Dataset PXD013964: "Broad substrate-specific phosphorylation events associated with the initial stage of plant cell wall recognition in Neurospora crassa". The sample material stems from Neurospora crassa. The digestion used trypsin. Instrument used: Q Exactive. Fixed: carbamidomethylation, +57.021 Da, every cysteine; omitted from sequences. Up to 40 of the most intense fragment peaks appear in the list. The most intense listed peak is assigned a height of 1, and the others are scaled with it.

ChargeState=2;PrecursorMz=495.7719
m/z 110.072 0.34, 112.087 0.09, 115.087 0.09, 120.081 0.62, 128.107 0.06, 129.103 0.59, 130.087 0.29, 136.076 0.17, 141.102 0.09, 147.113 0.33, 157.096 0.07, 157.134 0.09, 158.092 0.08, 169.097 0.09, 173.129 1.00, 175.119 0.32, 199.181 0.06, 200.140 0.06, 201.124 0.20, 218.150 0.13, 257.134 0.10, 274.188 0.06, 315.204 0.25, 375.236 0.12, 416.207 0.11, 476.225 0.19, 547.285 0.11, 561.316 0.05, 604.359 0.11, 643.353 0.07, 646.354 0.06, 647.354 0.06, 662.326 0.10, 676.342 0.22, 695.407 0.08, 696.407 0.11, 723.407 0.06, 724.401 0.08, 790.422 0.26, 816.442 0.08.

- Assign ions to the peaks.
  y1 +K: 147.113
y2 +A: 218.150
y3 +P: 315.204
y6 +GRD: 643.353
y7 +F: 790.422
b2 +SI: 201.124
b5 +FGR: 561.316
b6 +D: 676.342
y1-H2O: 129.103
y1-NH3: 130.087
y2-H2O: 200.140
a2: 173.129
int. PA-CO: 141.102
int. PA: 169.097
int. FGRD: 476.225
imm R-NH3: 112.087
imm F: 120.081

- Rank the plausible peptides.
  SIFGRDPAK (prob. 99%)

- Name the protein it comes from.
  Iron-sulfur cluster biogenesis chaperone, mitochondrial (hsp70-5, Q7RVX2), residues 393 to 401.

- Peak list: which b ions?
  b2, b5 and b6.

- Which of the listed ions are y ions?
  y1, y2, y3, y6 and y7.

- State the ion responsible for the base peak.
  The ion a2 gives the peak at m/z 173.129; it corresponds to the first 2 residues (SI), charge 1+, minus CO.